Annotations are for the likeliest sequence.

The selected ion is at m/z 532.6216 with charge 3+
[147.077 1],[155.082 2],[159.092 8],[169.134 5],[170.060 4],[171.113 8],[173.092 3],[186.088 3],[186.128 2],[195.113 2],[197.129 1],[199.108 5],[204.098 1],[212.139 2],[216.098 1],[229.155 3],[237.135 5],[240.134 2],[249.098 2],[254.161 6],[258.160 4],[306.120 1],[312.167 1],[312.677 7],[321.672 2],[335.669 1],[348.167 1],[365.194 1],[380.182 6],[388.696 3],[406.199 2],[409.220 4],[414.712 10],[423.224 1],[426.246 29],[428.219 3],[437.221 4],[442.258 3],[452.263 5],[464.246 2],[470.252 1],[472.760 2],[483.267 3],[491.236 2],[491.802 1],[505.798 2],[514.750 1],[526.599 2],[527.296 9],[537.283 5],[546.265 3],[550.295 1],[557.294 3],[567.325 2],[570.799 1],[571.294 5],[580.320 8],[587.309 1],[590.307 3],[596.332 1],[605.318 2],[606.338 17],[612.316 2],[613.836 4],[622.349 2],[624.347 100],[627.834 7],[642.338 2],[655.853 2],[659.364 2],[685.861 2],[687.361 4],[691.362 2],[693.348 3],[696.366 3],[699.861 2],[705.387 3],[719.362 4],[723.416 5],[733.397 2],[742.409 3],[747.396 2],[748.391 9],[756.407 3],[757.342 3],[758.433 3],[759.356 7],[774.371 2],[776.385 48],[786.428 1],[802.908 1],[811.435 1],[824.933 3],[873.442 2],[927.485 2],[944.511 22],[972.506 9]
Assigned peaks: 173.092 (y2), 426.246 (y4), 527.296 (y5), 624.347 (y6), 312.677 (y6(2+)), 723.416 (y7), 655.853 (y12(2+)), 705.387 (y13(2+)), 442.258 (b3), 605.318 (b4), 719.362 (b5), 776.385 (b6), 388.696 (b6(2+)), 873.442 (b7), 437.221 (b7(2+)), 972.506 (b8), 155.082 (y2-18), 312.167 (y3-17), 409.220 (y4-17), 606.338 (y6-18), 587.309 (b4-18), 759.356 (b6-17), 380.182 (b6-17(2+)), 428.219 (b7-18(2+)), 258.160 (a2), 748.391 (a6), 944.511 (a8), 169.134 (int(PV-28)), 171.113 (int(PT-28)), 197.129 (int(PV)), 199.108 (int(PT)), 254.161 (int(PR)), 452.263 (int(PTPR)), 491.236 (int(RYNG)), 159.092 (imm. W)
Peptide: WVRYNGPVPTPRPG - 99%
Modifications: none | Matched intensity: 69% | Cleavages seen: 11 of 13 | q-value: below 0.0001 | Order not shown by the fragments: P11-R12, P13-G14

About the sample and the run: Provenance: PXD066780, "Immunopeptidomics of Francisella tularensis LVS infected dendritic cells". The peptides were analyzed without enzymatic digestion. Instrument = Q Exactive.